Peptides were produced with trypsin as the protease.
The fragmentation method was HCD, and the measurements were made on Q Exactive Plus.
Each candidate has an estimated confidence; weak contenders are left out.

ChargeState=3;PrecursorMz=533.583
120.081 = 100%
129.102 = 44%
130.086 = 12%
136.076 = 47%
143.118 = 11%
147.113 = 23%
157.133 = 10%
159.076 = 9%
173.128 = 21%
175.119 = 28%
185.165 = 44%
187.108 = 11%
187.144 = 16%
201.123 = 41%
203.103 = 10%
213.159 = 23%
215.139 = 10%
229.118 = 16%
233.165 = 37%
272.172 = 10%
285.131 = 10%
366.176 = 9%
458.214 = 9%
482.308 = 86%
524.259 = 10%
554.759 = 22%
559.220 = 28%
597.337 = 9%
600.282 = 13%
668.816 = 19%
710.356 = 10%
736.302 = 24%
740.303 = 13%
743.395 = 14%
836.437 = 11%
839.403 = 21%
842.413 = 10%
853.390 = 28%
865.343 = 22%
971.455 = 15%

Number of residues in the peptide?
Its length is 12 residues.

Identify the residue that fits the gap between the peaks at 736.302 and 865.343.
The two peaks differ by 129.041; this matches glutamate (E), residue mass 129.043.

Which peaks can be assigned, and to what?
175.119	y1 +R
272.172	y2 +P
482.308	y4 +PL
597.337	y5 +D
458.214	b3 +RWD
736.302	b5 +YD
865.343	b6 +E
559.220	b8^2 +HD
136.076	imm. Y

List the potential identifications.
{"RWDYDEHDPLPR": "99%"}